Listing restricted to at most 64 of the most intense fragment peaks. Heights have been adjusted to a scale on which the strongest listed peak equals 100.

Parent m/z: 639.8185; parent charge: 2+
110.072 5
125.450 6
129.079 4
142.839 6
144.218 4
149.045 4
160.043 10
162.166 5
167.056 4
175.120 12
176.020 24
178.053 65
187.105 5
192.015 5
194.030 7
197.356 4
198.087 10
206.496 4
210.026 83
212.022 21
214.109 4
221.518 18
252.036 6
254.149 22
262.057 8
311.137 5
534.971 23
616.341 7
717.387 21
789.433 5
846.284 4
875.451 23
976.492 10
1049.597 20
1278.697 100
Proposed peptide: GSASTSATGEAAIR [strong, 90%]
Mods: none | Molecular formula: C50H87N17O22 | Theoretical neutral mass: 1277.6212 Da | Bond coverage: 5 of 13 | Neutral mass: 1277.622 Da | Residues the ladder does not order: G1-S4, S6-A7, G9-I13
Annotation: 875.451 y9 | 717.387 y7 | 175.120 y1 | 198.087 b3-18 | 976.492 y10 | 616.341 y6

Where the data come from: Proteolysis: trypsin. Acquisition was done on Orbitrap Fusion. The software merged each recognised isotope cluster into one peak at charge 1.